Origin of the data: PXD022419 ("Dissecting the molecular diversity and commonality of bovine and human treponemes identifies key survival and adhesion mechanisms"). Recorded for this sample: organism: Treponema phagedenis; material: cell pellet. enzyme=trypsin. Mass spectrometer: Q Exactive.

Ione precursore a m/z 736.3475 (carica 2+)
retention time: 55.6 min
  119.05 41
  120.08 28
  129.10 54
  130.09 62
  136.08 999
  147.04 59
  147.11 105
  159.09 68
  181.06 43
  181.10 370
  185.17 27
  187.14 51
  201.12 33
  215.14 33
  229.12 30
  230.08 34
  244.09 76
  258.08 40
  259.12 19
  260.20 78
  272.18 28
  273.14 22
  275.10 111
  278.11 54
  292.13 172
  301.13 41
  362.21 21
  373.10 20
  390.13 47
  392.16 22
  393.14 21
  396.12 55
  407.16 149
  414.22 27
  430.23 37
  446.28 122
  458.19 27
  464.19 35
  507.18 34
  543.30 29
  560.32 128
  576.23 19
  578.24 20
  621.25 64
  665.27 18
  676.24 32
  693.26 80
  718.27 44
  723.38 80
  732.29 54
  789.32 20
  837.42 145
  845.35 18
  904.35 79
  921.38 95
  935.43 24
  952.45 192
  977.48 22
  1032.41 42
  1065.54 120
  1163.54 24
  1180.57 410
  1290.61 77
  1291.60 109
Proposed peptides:
1. YQDLDNYNWIK, probability 99%
Mods: none
Theoretical neutral mass: 1470.6779 Da
Share of listed intensity explained: 73%
Measured neutral mass: 1470.680 Da
Residues whose order the peaks leave open: Y1-Q2
Fragment matches:
  119.05 41 "unassigned"
  120.08 28 "unassigned"
  129.10 54 "y1-H2O"
  130.09 62 "y1-NH3"
  136.08 999 "immonium Y"
  147.04 59 "unassigned"
  147.11 105 "y1"
  159.09 68 "immonium W"
  181.06 43 "unassigned"
  181.10 370 "unassigned"
  185.17 27 "unassigned"
  187.14 51 "unassigned"
  201.12 33 "int(DL-CO)"
  215.14 33 "unassigned"
  229.12 30 "int(DL)"
  230.08 34 "int(DN)"
  244.09 76 "int(QD)"
  258.08 40 "unassigned"
  259.12 19 "unassigned"
  260.20 78 "y2"
  272.18 28 "unassigned"
  273.14 22 "int(NW-CO)"
  275.10 111 "b2-NH3"
  278.11 54 "int(NY)"
  292.13 172 "b2"
  301.13 41 "int(NW)"
  362.21 21 "unassigned"
  373.10 20 "unassigned"
  390.13 47 "b3-NH3"
  392.16 22 "int(NYN)"
  393.14 21 "int(DNY)"
  396.12 55 "unassigned"
  407.16 149 "b3"
  414.22 27 "int(NWI)"
  430.23 37 "unassigned"
  446.28 122 "y3"
  458.19 27 "int(DLDN)"
  464.19 35 "int(YNW)"
  507.18 34 "int(DNYN)"
  543.30 29 "y4-NH3"
  560.32 128 "y4"
  576.23 19 "unassigned"
  578.24 20 "int(NYNW)"
  621.25 64 "unassigned"
  665.27 18 "unassigned"
  676.24 32 "unassigned"
  693.26 80 "unassigned"
  718.27 44 "unassigned"
  723.38 80 "y5"
  732.29 54 "b6-NH3"
  789.32 20 "unassigned"
  837.42 145 "y6"
  845.35 18 "unassigned"
  904.35 79 "unassigned"
  921.38 95 "unassigned"
  935.43 24 "y7-NH3"
  952.45 192 "y7"
  977.48 22 "unassigned"
  1032.41 42 "unassigned"
  1065.54 120 "y8"
  1163.54 24 "y9-NH3"
  1180.57 410 "y9"
  1290.61 77 "y10-H2O"
  1291.60 109 "y10-NH3"